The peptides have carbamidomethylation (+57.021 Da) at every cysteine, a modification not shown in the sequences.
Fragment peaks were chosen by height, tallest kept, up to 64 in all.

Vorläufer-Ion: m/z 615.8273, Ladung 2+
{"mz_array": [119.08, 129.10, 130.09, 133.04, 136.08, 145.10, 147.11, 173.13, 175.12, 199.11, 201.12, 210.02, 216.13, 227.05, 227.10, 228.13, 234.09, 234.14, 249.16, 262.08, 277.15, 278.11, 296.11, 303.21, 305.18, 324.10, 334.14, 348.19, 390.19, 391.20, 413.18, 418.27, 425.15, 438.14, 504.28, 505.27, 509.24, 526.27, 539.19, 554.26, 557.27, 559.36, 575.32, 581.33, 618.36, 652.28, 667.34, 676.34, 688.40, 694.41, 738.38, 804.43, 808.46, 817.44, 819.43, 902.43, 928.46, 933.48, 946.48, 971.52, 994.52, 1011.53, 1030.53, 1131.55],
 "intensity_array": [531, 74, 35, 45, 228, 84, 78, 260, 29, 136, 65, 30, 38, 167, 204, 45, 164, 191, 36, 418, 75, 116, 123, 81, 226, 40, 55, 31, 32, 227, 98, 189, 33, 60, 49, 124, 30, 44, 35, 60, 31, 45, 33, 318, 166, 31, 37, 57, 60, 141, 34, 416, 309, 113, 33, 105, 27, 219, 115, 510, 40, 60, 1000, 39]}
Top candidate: SLPEWLSDRK
Estimated confidence: 99%
Other candidates: n/a
Modifications: none; Molecular formula: C55H87N15O17; Error: -0.3 ppm; Intensity explained: 31%; Bond coverage: 7 of 9; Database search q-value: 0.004; Measured neutral mass: 1229.640 Da
Identified fragments: 129.10 [y1-H2O] | 130.09 [y1-NH3] | 147.11 [y1] | 173.13 [a2] | 201.12 [b2] | 303.21 [y2] | 413.18 [internal PEW] | 505.27 [y4] | 526.27 [internal LPEW] | 618.36 [y5] | 804.43 [y6] | 933.48 [y7] | 1030.53 [y8]

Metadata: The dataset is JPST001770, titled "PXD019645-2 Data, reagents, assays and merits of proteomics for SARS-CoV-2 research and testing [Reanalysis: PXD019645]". The protease used was trypsin. Recorded on Orbitrap Fusion Lumos.